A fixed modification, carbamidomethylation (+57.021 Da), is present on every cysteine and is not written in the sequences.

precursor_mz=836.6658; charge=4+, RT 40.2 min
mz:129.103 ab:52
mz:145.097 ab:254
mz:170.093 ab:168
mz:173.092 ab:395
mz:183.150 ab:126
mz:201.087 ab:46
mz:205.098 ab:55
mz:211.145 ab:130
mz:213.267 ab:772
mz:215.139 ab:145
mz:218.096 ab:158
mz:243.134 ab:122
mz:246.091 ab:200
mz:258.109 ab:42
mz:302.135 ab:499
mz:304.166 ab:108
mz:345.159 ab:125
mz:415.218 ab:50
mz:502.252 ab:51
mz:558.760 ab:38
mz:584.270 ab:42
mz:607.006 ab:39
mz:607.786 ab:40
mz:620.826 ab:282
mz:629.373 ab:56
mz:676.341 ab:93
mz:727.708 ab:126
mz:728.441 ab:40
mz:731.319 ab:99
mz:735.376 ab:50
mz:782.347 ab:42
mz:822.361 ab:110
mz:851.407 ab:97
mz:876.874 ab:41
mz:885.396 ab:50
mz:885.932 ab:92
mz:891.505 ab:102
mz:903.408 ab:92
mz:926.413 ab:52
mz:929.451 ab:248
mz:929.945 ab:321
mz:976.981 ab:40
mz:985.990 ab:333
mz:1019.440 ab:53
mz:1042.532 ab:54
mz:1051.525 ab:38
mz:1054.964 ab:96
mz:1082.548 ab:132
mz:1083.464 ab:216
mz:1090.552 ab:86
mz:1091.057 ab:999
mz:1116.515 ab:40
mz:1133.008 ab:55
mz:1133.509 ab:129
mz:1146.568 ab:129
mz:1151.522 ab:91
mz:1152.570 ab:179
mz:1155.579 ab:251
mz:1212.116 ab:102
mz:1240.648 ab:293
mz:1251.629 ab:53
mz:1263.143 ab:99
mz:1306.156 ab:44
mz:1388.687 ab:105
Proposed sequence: TAELSGSSSTLEPIISSSAHHVTTVNSTNCKK
Confidence: 99%
Error: -0.6 ppm
Explained intensity: 57%
Cleavages seen: 17 of 31
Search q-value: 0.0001
Protein: Nuclear pore complex protein Nup153 (NUP153, P49790)
Location: 556-587
Taxon: Homo sapiens
Measured neutral mass: 3342.634 Da
Residues the ladder does not order: T1-A2, G6-S8, S9-T10, S17-H20, T24-V25, N26-K32
Fragment matches: 851.407 is y7, 1051.525 is y9, 1152.570 is y10, 1251.629 is y11, 1388.687 is y12, 885.932 is y16 2+, 929.451 is y17 2+, 985.990 is y18 2+, 1042.532 is y19 2+, 1091.057 is y20 2+, 727.708 is y20 3+, 1155.579 is y21 2+, 1212.116 is y22 2+, 1306.156 is y24 2+, 173.092 is b2, 302.135 is b3, 415.218 is b4, 502.252 is b5, 129.103 is y1-H2O, 976.981 is y18-H2O 2+, 1082.548 is y20-NH3 2+, 1146.568 is y21-H2O 2+, 903.408 is b10-H2O, 145.097 is a2, 183.150 is internal PI-CO, 201.087 is internal AE, 211.145 is internal PI, 215.139 is internal TL, 243.134 is internal EL, 929.945 is y17 2+ iso1

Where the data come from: Recorded for this sample: material: SDS-PAGE gel band of immunoprecipitate; treatment: immunoprecipitation with monoclonal antibody; extract: antibody pull-down, in-gel digest. Proteolytic enzyme: trypsin. Fragmentation mode: HCD.